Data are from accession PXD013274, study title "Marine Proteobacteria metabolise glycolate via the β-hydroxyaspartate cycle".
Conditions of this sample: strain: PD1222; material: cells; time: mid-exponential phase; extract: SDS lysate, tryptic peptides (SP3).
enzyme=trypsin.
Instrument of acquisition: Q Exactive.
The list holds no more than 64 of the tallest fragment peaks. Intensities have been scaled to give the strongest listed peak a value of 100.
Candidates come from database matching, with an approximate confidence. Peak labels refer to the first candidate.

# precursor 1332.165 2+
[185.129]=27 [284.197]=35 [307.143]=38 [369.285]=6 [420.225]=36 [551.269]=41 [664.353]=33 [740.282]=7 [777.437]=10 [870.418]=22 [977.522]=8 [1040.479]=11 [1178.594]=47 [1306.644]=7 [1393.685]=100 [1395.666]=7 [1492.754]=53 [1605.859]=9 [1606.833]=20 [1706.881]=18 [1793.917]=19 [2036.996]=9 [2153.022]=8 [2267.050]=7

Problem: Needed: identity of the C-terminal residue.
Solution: Lysine (K)

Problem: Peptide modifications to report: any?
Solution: Yes, as follows: carbamidomethylation on C24.

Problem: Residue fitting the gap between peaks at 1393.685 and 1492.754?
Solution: The spacing of 99.069 matches valine (V), whose residue mass is 99.068.

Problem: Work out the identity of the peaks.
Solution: 307.143 is y2 | 420.225 is y3 | 551.269 is y4 | 664.353 is y5 | 777.437 is y6 | 977.522 is y8 | 1178.594 is y11 | 1306.644 is y12 | 1393.685 is y13 | 1492.754 is y14 | 1706.881 is y16 | 1793.917 is y17 | 2036.996 is y19 | 2267.050 is y21 | 185.129 is b2 | 284.197 is b3 | 870.418 is b8 | 1040.479 is b10-H2O

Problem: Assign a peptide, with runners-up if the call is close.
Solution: LAVLDDNESTIVSQGGSAEILMLC(cam)K (almost certain)